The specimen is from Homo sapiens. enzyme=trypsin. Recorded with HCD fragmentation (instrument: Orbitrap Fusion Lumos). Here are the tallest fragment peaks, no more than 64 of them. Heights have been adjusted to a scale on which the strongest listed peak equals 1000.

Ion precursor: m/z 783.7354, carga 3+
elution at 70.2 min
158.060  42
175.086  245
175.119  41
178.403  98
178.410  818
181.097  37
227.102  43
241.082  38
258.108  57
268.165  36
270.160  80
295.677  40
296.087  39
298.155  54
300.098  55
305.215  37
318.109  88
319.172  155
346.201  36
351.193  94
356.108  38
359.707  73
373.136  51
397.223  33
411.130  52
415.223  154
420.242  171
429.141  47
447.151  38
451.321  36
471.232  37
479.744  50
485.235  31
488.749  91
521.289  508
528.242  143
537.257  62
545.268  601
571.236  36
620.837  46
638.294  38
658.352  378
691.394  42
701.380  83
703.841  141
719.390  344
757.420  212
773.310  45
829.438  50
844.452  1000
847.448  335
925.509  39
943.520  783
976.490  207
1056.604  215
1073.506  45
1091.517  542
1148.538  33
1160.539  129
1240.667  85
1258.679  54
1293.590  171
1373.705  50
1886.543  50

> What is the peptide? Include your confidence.
  [+304.2071]-DTPTQEDW[+15.9949]LVSVLPEGSR	high

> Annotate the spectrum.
[(175.119, "y1"), (227.102, "internal-PE"), (258.108, "internal-QE"), (305.215, "intact tag"), (318.109, "internal-DW[+15.9949]"), (319.172, "y3"), (373.136, "internal-QED"), (420.242, "b1"), (429.141, "internal-EDW[+15.9949]-H2O"), (447.151, "internal-EDW[+15.9949]"), (521.289, "b2"), (528.242, "y5-NH3"), (545.268, "y5"), (571.236, "internal-PTQED"), (620.837, "y11-H2O++"), (658.352, "y6"), (691.394, "a4"), (701.380, "b4-H2O"), (719.390, "b4"), (757.420, "y7"), (773.310, "internal-PTQEDW[+15.9949]"), (829.438, "b5-H2O"), (844.452, "y8"), (847.448, "b5"), (925.509, "y9-H2O"), (943.520, "y9"), (976.490, "b6"), (1056.604, "y10"), (1073.506, "b7-H2O"), (1091.517, "b7"), (1240.667, "y11-H2O"), (1258.679, "y11"), (1293.590, "b8"), (1373.705, "y12")]